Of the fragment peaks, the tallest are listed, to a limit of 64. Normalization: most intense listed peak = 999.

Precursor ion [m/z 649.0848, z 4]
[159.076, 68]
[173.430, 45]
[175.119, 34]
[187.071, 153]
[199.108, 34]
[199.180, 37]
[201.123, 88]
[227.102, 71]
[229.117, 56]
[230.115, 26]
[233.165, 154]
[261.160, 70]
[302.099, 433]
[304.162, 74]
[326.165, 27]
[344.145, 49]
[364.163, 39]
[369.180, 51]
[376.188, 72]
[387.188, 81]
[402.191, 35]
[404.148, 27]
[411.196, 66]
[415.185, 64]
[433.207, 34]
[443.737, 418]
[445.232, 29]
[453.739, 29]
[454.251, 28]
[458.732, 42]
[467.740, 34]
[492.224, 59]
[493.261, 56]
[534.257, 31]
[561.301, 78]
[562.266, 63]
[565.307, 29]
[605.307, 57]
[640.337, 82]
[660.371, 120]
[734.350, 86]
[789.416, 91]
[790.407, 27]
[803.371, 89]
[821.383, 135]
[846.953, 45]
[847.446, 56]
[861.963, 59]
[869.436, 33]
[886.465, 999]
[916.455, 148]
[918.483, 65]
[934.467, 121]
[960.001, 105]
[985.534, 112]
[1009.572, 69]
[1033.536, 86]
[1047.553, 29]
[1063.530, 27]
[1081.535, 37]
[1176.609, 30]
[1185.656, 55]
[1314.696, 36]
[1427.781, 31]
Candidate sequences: {"ADDLFIPEHQLESIVPEVKEER": "50%", "ADDLFLPEHQLESIVPEVKEER": "50%"}
Mass alone cannot separate the I and L versions.
Fragment annotation (best match): 175.119 is y1+ | 304.162 is y2+ | 433.207 is y3+ | 561.301 is y4+ | 660.371 is y5+ | 789.416 is y6+ | 886.465 is y7+ | 443.737 is y7++ | 985.534 is y8+ | 1185.656 is y10+ | 1314.696 is y11+ | 1427.781 is y12+ | 846.953 is y14++ | 960.001 is y16++ | 640.337 is y16+++ | 187.071 is b2+ | 302.099 is b3+ | 415.185 is b4+ | 869.436 is y7-NH3+ | 159.076 is a2+ | 387.188 is a4+ | 199.108 is int. PE-CO | 201.123 is int. SI | 227.102 is int. PE | 229.117 is int. DL | 233.165 is int. LF-CO | 261.160 is int. LF | 344.145 is int. DDL | 364.163 is int. PEH | 376.188 is int. DLF | 492.224 is int. PEHQ | 605.307 is int. PEHQL | 734.350 is int. PEHQLE

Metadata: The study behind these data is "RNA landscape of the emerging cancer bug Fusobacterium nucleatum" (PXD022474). This sample is of Fusobacterium nucleatum subsp. nucleatum ATCC 23726 origin. Sample conditions: strain: ATCC 23726. The protein sample was treated with trypsin for digestion. Instrument = Orbitrap Fusion; fragmentation = HCD.